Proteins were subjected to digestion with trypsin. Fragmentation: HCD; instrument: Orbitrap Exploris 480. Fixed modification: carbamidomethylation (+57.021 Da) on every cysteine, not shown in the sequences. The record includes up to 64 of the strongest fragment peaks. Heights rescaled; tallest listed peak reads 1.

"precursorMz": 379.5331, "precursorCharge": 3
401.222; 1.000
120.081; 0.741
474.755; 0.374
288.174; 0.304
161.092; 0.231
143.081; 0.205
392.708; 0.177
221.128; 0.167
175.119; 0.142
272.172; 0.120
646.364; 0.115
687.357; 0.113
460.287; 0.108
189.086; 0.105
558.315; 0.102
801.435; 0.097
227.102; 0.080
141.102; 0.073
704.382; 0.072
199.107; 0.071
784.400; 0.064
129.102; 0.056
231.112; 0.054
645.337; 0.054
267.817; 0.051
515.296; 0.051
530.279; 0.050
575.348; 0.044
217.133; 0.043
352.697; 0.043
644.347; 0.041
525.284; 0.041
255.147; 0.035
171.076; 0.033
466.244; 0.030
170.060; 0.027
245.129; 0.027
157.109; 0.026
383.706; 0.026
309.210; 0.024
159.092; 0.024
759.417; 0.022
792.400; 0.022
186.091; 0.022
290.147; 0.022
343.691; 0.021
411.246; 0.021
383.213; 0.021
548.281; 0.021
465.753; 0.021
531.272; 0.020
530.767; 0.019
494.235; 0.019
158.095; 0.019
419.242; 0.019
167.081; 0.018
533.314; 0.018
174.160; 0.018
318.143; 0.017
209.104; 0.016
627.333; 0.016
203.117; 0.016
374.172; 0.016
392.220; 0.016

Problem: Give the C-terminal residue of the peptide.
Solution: Residue: arginine (R).

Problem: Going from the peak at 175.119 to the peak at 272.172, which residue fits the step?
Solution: The match is proline (P): gap 97.053, residue mass 97.053.

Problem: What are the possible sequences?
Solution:
#1 STFPEFRPR (prob. 99%)

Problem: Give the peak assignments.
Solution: 120.081 -> imm F | 157.109 -> y1-H2O | 161.092 -> a2 | 171.076 -> b2-H2O | 175.119 -> y1 | 189.086 -> b2 | 199.107 -> int. PE-CO | 217.133 -> int. FP-CO | 227.102 -> int. PE | 245.129 -> int. FP | 255.147 -> y2-NH3 | 267.817 -> y6^3 | 272.172 -> y2 | 288.174 -> y4^2 | 318.143 -> b3-H2O | 343.691 -> y5-H2O^2 | 352.697 -> y5^2 | 374.172 -> int. FPE | 392.220 -> y6-H2O^2 | 392.708 -> y6-NH3^2 | 401.222 -> y6^2 | 411.246 -> y3-NH3 | 465.753 -> y7-H2O^2 | 466.244 -> y7-NH3^2 | 474.755 -> y7^2 | 525.284 -> y8^2 | 558.315 -> y4-NH3 | 575.348 -> y4 | 687.357 -> y5-NH3 | 704.382 -> y5 | 801.435 -> y6